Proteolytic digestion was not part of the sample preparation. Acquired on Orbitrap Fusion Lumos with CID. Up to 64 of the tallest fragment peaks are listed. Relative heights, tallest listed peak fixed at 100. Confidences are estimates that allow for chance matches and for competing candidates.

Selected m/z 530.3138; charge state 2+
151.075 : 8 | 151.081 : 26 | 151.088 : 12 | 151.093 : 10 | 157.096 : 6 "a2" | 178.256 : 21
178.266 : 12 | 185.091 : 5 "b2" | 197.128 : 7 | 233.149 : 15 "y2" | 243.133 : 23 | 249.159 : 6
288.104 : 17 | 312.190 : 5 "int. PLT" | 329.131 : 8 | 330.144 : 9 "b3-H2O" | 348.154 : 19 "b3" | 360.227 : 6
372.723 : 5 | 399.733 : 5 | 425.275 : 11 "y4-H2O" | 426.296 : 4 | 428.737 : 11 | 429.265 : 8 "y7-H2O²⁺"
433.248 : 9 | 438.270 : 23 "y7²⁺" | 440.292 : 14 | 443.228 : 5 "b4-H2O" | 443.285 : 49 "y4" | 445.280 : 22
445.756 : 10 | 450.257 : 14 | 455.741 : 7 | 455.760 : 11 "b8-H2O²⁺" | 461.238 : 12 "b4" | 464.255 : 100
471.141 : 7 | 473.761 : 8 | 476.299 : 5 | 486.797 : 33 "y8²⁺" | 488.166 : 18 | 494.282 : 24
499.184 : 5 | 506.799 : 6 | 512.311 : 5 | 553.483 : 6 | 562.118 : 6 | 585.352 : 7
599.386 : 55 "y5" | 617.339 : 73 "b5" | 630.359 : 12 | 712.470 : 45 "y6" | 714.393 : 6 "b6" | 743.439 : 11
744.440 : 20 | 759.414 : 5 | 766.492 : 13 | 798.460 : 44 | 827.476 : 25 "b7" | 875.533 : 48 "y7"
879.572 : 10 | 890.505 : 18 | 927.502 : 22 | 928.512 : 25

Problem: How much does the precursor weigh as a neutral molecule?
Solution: The neutral mass is 1058.613 Da, from (m/z − 1.00728) × 2.

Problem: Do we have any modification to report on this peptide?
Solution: Nope.

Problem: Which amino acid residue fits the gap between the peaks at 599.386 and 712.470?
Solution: Taking the difference yields 113.084, in agreement with leucine or isoleucine (L/I), residue mass 113.084.

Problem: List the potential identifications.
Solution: SPYLRPLTL
Probability correct: 0.99
Likely interfering peptide: APFLRNVEL [z=2] - b5 585.352, y5 630.359, y6 743.439, b7 798.460, y7 890.505, b8 927.502